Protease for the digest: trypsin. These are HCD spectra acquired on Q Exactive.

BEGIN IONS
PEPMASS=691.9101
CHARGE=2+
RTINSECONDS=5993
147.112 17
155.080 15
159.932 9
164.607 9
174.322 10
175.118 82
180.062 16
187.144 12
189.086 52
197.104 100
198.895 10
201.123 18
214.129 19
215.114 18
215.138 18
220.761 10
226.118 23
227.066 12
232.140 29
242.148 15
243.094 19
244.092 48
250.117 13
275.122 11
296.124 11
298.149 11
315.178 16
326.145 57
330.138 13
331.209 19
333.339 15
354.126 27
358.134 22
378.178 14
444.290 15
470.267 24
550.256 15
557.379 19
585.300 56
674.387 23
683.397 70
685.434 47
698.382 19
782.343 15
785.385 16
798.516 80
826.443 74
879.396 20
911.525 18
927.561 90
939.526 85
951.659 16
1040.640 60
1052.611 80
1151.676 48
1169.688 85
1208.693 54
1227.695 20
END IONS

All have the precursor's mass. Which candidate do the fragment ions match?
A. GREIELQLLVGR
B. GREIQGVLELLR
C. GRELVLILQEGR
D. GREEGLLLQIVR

Candidate A, GREIELQLLVGR.

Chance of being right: 99%
Matched peaks: 175.118 = y1; 197.104 = b2-NH3; 214.129 = b2; 215.114 = y2-NH3; 232.140 = y2; 242.148 = internal LQ; 315.178 = a3; 326.145 = b3-NH3; 331.209 = y3; 444.290 = y4; 470.267 = b8²⁺; 557.379 = y5; 585.300 = b5; 683.397 = precursor-NH3²⁺; 685.434 = y6; 698.382 = b6; 798.516 = y7; 826.443 = b7; 911.525 = a8; 927.561 = y8; 939.526 = b8; 1040.640 = y9; 1052.611 = b9; 1151.676 = b10; 1169.688 = y10; 1208.693 = b11